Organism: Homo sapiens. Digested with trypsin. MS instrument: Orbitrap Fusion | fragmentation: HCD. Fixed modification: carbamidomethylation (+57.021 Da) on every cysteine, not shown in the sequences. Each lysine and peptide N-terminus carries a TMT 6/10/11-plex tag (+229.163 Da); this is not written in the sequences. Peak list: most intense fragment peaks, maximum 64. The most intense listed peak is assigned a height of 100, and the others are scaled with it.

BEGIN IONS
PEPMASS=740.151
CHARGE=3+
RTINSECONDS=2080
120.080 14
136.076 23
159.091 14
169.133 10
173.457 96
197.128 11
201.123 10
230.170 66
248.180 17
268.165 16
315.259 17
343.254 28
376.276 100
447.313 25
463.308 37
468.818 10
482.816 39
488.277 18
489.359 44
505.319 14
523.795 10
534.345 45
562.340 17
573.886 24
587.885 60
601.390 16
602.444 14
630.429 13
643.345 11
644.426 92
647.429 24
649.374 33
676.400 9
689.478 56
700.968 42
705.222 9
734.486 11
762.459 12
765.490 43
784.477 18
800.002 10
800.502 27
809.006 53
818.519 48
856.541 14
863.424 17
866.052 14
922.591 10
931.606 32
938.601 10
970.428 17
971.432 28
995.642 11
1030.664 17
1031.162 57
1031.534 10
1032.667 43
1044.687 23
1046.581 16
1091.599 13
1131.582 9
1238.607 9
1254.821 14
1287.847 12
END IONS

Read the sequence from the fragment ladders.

Precursor m/z 740.151, charge 3+, neutral mass 2217.431 Da.

The y series goes from the C-terminus, and its starting value is water plus a proton (19.018):
y1 376.276: +357.258 = K(+229.16)
y2 489.359: +113.083 = L/I
y3 602.444: +113.085 = L/I
y4 689.478: +87.034 = S
y5 818.519: +129.041 = E
y6 931.606: +113.087 = L/I
y7 1044.687: +113.081 = L/I
y9 1254.821: +210.134 = a gap, perhaps L/I + P
The whole peptide (MH+) lies 963.62 above the last y ion, matching a gap (residues unknown)

b series, read from the N-terminus, starting from a proton (1.007):
b1 343.254: +342.247 = L/I with the terminal +229.16
b ion 1287.847: +944.593 = a gap (residues unknown)

Joining the ladders at b 343.254 and y 1254.821: 621.37 = a gap (residues unknown)

Together the steps give L[621.37][210.134]LLESLLK, with each open stretch written as its mass. Any L could be I.

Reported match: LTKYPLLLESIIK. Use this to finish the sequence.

The gap of 621.37 is TK(tmt)Y, calculated 621.369.
The gap of 210.134 is PL, calculated 210.137.
Total: 2217.432 Da calculated, 2217.431 Da from the precursor.

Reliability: secure, 99%
Marked peaks: 136.076 -> imm. Y; 201.123 -> int. SI; 230.170 -> tag ion; 315.259 -> a1+; 343.254 -> b1+; 376.276 -> y1+; 482.816 -> b4++; 489.359 -> y2+; 587.885 -> b6++; 602.444 -> y3+; 644.426 -> b7++; 689.478 -> y4+; 700.968 -> b8++; 765.490 -> b9++; 800.002 -> b10-H2O++; 800.502 -> y5-H2O+; 809.006 -> b10++; 818.519 -> y5+; 856.541 -> b11-H2O++; 931.606 -> y6+; 938.601 -> y12++; 1044.687 -> y7+; 1254.821 -> y9+; 1287.847 -> b7+